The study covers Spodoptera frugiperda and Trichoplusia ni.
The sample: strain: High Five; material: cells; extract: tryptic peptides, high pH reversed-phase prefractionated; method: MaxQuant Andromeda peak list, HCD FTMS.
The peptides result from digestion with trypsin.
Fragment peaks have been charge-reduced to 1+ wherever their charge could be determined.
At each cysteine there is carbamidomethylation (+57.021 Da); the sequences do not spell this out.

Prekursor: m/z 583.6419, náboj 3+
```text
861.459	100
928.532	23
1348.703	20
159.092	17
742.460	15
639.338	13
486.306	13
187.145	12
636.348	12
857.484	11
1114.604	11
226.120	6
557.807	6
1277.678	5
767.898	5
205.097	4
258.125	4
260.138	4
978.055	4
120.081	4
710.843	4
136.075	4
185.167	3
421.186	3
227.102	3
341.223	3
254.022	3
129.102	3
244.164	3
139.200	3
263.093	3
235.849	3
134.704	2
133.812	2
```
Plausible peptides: {"ITWAYWADAGKPTIR": "very strong, 99%"}
PTMs: none; Elemental formula: C83H121N21O21; Matched intensity: 49%; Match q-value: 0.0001; Protein: lysozyme (LOC113499590, A0A7E5W5J6); Position in protein: 63-77; Precursor neutral mass: 1747.904 Da
Fragment annotation:
```text
861.459	100 <unassigned>
928.532	23 <y9>
1348.703	20 <y12>
159.092	17 <W immonium>
742.460	15 <y7>
639.338	13 <y11^2>
486.306	13 <y4>
187.145	12 <a2>
636.348	12 <unassigned>
857.484	11 <y8>
1114.604	11 <y10>
226.120	6 <unassigned>
557.807	6 <y10^2>
1277.678	5 <y11>
767.898	5 <y13^2>
205.097	4 <unassigned>
258.125	4 <int. WA>
260.138	4 <unassigned>
978.055	4 <unassigned>
120.081	4 <unassigned>
710.843	4 <unassigned>
136.075	4 <Y immonium>
185.167	3 <unassigned>
421.186	3 <int. WAY>
227.102	3 <unassigned>
341.223	3 <unassigned>
254.022	3 <unassigned>
129.102	3 <unassigned>
244.164	3 <unassigned>
139.200	3 <unassigned>
263.093	3 <unassigned>
235.849	3 <unassigned>
134.704	2 <unassigned>
133.812	2 <unassigned>
```